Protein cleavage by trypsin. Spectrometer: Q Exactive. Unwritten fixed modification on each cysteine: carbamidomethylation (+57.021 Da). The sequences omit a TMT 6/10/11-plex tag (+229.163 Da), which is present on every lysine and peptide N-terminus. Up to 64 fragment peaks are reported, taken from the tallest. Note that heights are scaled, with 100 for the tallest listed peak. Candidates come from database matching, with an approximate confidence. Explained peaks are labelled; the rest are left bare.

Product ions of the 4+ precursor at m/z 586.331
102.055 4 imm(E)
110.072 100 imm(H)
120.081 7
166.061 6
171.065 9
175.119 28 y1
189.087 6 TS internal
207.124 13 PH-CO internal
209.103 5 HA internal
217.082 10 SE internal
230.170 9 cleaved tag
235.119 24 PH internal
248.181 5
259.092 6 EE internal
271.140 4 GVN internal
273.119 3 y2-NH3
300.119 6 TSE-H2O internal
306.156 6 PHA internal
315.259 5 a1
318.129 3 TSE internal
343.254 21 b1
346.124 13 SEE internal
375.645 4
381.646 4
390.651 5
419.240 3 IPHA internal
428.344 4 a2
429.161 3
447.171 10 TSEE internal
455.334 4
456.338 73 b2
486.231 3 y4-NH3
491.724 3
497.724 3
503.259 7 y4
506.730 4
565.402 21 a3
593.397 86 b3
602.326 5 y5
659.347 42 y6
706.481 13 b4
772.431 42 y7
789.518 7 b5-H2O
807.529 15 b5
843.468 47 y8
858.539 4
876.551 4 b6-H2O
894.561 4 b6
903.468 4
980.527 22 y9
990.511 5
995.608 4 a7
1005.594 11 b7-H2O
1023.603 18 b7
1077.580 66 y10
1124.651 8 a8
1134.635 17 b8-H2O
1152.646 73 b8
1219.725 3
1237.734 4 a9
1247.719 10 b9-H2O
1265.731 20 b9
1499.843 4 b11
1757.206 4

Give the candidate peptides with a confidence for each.
ILHLTSEEIPHAIGVNVDR
How sure: almost certain
Runners-up: none close

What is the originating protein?
GTPase Era (era, P64084), residues 199 to 217.

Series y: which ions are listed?
y1, y4, y5, y6, y7, y8, y9 and y10.